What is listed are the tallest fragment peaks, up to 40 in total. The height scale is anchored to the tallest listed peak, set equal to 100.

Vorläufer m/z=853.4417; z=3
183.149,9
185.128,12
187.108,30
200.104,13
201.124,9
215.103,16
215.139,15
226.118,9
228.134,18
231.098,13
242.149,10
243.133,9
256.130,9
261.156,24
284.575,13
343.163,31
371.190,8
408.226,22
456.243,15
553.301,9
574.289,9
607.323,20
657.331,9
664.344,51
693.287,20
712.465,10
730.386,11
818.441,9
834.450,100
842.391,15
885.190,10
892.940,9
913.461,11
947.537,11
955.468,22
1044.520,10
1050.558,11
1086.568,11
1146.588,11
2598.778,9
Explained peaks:
y3 +GGK: 261.156
y4 +F: 408.226
y6 +AQ: 607.323
y7 +G: 664.344
y9 +GL: 834.450
y10 +L: 947.537
b2 +DV: 215.103
b3 +Q: 343.163
b4 +L: 456.243
b7 +EQE: 842.391
b8 +L: 955.468
b9-18: 1050.558
a2: 187.108
internal AQ: 200.104
internal LT: 215.139
internal VQ: 228.134
internal TE: 231.098
internal QL: 242.149
internal LE: 243.133
Candidate: DVQLEQELLTEAQNLGLGAQFGGK (probable)
Precursor error: +0.3 ppm
Cleavages seen: 11 of 23
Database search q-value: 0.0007
Protein match: Fumarate hydratase class I (HWQ14_17640, A0A7H8UI07)
Position in protein: 269-292
Measured neutral mass: 2557.303 Da

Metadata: Sample from Enterobacter cloacae. Recorded for this sample: strain: ATCC 23355; material: cell lysate; extract: streptavidin enrichment of click-labelled proteins. Digestion was done with trypsin. The mass spectrometer used for acquisition was Q Exactive Plus. Note that fragments of known charge are reported as if singly charged.